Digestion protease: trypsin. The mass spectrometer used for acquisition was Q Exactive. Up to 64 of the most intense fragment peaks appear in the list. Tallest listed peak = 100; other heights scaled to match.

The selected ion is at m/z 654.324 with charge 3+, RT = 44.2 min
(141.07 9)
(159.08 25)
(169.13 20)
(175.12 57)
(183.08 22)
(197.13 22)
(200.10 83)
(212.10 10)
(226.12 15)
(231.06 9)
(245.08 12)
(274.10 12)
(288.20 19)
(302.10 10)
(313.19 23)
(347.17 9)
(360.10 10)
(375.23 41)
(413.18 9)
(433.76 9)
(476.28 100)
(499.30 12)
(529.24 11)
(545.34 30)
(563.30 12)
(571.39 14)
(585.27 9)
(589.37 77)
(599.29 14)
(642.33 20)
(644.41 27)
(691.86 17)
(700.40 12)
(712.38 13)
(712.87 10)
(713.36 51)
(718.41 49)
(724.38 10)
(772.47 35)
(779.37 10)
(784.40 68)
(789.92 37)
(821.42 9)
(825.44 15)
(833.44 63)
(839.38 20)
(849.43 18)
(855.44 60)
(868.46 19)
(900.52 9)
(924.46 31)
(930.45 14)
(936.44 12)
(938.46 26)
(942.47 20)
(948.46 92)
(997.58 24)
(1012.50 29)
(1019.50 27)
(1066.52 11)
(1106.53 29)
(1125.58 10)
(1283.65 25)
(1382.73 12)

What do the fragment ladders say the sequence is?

The neutral mass calculated from the precursor m/z 654.324 and charge 3+ is 1959.950 Da.

We read the y series from the C-terminus, starting from water plus a proton (19.018):
y1 175.12: +156.10 = R
y2 288.20: +113.08 = L/I
y3 375.23: +87.03 = S
y4 476.28: +101.05 = T
y5 589.37: +113.09 = L/I
y6 718.41: +129.04 = E
y7 833.44: +115.03 = D
y8 948.46: +115.02 = D
y9 1019.50: +71.04 = A
y10 1106.53: +87.03 = S
Last y ion to MH+: 854.43 = a gap, left open

b ions read from the N-terminal end; the starting point is a proton (1.007):
b? 642.33: +641.32 = a gap, left open
b? 713.36: +71.03 = A
b? 784.40: +71.04 = A
b? 855.44: +71.04 = A
b? 942.47: +87.03 = S

Sequence with mass gaps: {641.32}AAASADDELTSLR. Each L may be isoleucine.

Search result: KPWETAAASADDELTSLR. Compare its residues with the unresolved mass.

641.32: KPWET, 641.317 by calculation
Whole peptide: calculated 1959.954 Da, measured 1959.950.

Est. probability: 99%
Matched peaks:
internal AS-H2O	141.07
internal AS	159.08
y1	175.12
internal DD	231.06
internal DE	245.08
internal SAD	274.10
y2	288.20
internal DDE	360.10
y3	375.23
internal PWE	413.18
y4	476.28
internal PWETA	585.27
y5	589.37
b5	642.33
y6-H2O	700.40
b6	713.36
y6	718.41
b7	784.40
y7	833.44
b8	855.44
b9-H2O	924.46
y8-H2O	930.45
b9	942.47
y8	948.46
y9	1019.50
y10	1106.53